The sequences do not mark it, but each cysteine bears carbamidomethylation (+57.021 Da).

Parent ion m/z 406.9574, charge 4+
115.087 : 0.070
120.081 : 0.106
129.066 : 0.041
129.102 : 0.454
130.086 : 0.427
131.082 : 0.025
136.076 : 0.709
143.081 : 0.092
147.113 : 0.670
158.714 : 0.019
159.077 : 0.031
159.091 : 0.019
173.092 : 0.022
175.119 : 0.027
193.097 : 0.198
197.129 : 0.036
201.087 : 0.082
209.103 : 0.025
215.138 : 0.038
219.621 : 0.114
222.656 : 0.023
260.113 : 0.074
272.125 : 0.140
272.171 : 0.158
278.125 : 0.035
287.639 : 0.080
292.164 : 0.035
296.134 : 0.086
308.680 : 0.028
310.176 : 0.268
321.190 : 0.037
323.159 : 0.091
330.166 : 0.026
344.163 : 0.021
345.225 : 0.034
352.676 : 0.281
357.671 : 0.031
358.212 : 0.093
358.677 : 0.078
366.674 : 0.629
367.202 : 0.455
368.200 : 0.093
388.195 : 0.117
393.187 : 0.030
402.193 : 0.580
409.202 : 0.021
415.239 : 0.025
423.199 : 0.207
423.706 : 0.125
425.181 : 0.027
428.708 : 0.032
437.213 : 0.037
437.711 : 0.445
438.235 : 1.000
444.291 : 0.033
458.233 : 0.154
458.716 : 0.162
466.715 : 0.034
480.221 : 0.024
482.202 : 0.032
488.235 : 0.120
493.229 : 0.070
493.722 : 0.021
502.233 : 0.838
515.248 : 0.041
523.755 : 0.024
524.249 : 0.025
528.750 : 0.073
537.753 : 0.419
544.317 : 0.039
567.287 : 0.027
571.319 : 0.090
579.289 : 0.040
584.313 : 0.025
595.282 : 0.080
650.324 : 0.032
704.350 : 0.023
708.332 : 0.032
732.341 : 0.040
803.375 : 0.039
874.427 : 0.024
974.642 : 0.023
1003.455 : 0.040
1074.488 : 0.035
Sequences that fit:
- ASHEGIHAAEAIAGYK	very strong, 99%
Mods: none
Chemical formula: C71H109N21O23
Calculated mass: 1623.8005 Da
Mass error: -0.0 ppm
Explained intensity: 74%
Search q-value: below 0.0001
From protein: Dihydrolipoyl dehydrogenase (CCNA_01805, A0A0H3C955)
Residues: 324-339
Organism: Caulobacter vibrioides
Order not shown by the fragments: A1-S2
What each peak is: 438.235 (y4) | 502.233 (b10^2+) | 136.076 (imm(Y)) | 147.113 (y1) | 366.674 (b7^2+) | 402.193 (b8^2+) | 367.202 (y3) | 129.102 (y1-H2O) | 437.711 (b9^2+) | 130.086 (y1-NH3) | 537.753 (b11^2+) | 310.176 (y2) | 272.125 (internal AAE) | 219.621 (y4^2+) | 143.081 (internal AA) | 296.134 (b3) | 201.087 (internal AE) | 595.282 (b6) | 528.750 (b11-H2O^2+) | 493.229 (b10-H2O^2+) | 115.087 (internal AA-CO) | 129.066 (internal AG) | 732.341 (b7) | 1003.455 (b10) | 803.375 (b8) | 437.213 (internal HEGI) | 278.125 (b3-H2O) | 292.164 (y2-H2O) | 1074.488 (b11) | 482.202 (b5) | 428.708 (b9-H2O^2+) | 159.077 (b2) | 357.671 (b7-H2O^2+) | 393.187 (b8-H2O^2+) | 425.181 (b4) | 567.287 (a6) | 209.103 (internal HA) | 131.082 (a2) | 874.427 (b9) | 704.350 (a7) | 173.092 (internal AE-CO)

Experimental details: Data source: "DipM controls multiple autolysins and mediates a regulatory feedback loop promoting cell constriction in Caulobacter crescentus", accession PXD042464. Sample species: Caulobacter vibrioides. Sample details: strain: NA1000 derivative; material: cells; extract: anti-FLAG co-immunoprecipitation after formaldehyde crosslinking. Digestion protease: trypsin. Recorded with HCD fragmentation (instrument: Q Exactive Plus).